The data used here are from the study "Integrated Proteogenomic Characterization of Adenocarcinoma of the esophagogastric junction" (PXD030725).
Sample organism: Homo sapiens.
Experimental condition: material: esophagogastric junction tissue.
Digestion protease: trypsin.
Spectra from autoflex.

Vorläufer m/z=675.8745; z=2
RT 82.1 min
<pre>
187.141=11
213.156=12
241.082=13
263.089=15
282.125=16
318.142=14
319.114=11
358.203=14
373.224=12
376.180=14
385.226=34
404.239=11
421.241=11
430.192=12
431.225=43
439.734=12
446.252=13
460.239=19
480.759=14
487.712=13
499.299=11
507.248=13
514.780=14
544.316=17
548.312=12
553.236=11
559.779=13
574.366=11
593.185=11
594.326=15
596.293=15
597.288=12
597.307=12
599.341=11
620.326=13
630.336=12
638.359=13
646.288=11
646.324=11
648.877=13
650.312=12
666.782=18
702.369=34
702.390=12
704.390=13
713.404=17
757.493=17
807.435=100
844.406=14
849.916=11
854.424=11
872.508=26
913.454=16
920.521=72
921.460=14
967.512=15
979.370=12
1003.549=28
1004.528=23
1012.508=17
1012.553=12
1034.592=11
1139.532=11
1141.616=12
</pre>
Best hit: GLM[Oxidation]LLGPGPVAGPR
Confidence in the match: 90%
Calculated mass: 1349.7489 Da | Share of listed intensity explained: 26% | Bond coverage: 4 of 13 | Source protein: Protein CASC2, isoforms 1/2 (CASC2, Q8IU53) | Position in protein: 6-19
Ions assigned: 318.142 b3, 431.225 b4, 499.299 y5, 544.316 b5, 807.435 y9, 920.521 y10, 1004.528 b11-H2O